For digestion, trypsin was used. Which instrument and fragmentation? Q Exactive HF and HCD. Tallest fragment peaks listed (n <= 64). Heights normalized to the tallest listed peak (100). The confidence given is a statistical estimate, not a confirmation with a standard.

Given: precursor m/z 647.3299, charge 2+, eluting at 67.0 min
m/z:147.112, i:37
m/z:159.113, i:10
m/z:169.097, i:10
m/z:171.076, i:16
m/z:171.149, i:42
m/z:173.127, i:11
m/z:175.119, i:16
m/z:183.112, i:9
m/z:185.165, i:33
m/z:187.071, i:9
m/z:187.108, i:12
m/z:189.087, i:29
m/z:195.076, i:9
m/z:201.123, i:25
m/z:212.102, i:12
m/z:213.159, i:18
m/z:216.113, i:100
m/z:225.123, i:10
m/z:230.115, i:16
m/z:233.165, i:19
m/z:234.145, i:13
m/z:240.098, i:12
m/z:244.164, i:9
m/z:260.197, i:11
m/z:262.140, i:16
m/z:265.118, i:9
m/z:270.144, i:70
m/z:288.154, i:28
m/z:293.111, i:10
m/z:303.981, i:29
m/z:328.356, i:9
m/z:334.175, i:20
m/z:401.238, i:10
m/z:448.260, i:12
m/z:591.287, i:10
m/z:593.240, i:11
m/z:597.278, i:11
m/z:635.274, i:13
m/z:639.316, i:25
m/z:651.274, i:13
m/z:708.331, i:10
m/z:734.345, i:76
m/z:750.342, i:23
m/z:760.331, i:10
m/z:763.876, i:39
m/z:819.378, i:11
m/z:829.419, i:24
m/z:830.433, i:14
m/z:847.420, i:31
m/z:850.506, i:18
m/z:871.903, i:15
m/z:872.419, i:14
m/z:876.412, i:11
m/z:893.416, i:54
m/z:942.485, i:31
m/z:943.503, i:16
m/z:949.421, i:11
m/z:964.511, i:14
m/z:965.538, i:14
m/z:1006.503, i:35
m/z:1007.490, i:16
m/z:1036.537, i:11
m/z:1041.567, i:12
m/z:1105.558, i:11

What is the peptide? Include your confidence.
STVINAM[Oxidation]LWDK, probability 0.99

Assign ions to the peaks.
147.112: y1 +K; 262.140: y2 +D; 708.331: y5 +M[Oxidation]LW; 893.416: y7 +NA; 1006.503: y8 +I; 189.087: b2 +ST; 288.154: b3 +V; 401.238: b4 +I; 829.419: y7-CH4SO; 1041.567: y9-CH4SO; 171.076: b2-H2O; 270.144: b3-H2O

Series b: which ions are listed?
b2, b3 and b4.